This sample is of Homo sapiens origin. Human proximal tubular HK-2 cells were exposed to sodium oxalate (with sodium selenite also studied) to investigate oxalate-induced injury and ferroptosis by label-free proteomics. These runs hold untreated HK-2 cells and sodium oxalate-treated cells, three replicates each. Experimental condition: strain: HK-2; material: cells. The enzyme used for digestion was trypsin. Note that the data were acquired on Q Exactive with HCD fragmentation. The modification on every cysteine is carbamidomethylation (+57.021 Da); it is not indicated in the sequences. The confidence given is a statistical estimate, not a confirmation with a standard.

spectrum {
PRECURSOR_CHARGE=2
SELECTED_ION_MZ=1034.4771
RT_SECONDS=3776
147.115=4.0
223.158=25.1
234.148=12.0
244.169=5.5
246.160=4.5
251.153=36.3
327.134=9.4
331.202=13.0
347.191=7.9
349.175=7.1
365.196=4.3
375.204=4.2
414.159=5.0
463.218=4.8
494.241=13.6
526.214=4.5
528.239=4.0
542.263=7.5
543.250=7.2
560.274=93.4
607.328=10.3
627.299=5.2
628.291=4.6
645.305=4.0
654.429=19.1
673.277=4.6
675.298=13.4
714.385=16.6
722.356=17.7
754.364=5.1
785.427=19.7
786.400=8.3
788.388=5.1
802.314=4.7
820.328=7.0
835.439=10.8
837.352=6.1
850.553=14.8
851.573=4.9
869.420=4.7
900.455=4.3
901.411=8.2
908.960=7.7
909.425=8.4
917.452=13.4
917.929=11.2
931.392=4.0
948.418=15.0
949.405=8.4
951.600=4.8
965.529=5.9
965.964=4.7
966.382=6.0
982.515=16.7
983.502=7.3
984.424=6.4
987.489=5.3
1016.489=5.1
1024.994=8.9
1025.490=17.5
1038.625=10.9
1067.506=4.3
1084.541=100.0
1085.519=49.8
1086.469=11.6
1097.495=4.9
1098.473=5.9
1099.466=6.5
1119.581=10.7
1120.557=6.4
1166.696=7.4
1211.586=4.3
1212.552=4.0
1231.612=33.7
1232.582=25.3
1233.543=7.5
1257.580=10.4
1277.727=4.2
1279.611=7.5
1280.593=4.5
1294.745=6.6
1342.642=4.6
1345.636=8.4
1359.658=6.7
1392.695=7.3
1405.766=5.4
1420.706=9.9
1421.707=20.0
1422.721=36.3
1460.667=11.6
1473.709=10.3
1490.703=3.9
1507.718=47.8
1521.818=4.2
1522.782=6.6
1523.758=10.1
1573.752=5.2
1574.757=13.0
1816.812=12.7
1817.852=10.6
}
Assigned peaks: 1084.541 -> y10 | 1231.612 -> y11 | 785.427 -> y7 | 1025.490 -> prec-H2O²⁺ | 714.385 -> y6 | 494.241 -> y9²⁺ | 1574.757 -> y14 | 1473.709 -> y13 | 820.328 -> b8-NH3 | 1359.658 -> y12 | 984.424 -> b9 | 837.352 -> b8 | 987.489 -> y9 | 1342.642 -> y12-NH3 | 246.160 -> y2 | 1067.506 -> y10-NH3 | 900.455 -> y8 | 375.204 -> y3
Ranked matches:
1. DGSSFTNQFPSDAPLEEAR: 99%
Mods: none | Calculated monoisotopic mass: 2066.9181 Da | Precursor error: +10.4 ppm | Cleavages seen: 11 of 18 | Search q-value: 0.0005 | From protein: UBX domain-containing protein 4 (UBXN4, Q92575) | Protein positions: 328-346 | Neutral mass: 2066.940 Da | Order not fixed by the main ion series: D1-F5, P14-E16, A18-R19